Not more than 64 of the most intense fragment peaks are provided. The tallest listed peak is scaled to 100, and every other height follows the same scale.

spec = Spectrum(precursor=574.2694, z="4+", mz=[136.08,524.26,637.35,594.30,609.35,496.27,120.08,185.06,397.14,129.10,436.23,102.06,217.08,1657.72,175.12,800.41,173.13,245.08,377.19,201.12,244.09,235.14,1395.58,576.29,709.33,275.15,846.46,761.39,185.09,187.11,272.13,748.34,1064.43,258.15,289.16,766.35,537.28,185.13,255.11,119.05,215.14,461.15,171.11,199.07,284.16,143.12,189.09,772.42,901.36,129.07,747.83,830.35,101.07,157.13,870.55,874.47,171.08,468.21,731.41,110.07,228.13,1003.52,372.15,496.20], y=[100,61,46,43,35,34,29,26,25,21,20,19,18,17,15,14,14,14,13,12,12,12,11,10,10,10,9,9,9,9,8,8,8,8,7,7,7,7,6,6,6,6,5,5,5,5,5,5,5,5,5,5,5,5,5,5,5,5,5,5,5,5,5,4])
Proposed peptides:
* RYGFIYVDRDNEGN[+0.9840]GTFNR	98%
Mods: deamidation on N14
Formula: C100H144N30O33
Bonds covered: 12 of 18
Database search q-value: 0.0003
Observed mass: 2293.048 Da
Stretches of unproven order: R1-G3, D8-E12
Matched peaks:
mz,ion
136.08,immonium Y
524.26,b4+
637.35,b5+
594.30,y5+
609.35,a5+
496.27,a4+
120.08,immonium F
436.23,y3+
102.06,immonium E
1657.72,y14+
175.12,y1+
800.41,b6+
377.19,b3+
244.09,NE internal
1395.58,y12+
576.29,y5-H2O+
709.33,y6+
272.13,y2-NH3+
748.34,y7-H2O+
289.16,y2+
766.35,y7+
537.28,y4+
772.42,a6+
747.83,y13++

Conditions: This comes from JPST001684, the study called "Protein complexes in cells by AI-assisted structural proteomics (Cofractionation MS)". Derived from Bacillus subtilis subsp. subtilis str. 168. Recorded for this sample: strain: 168. Digested with trypsin. Instrument used: Q Exactive.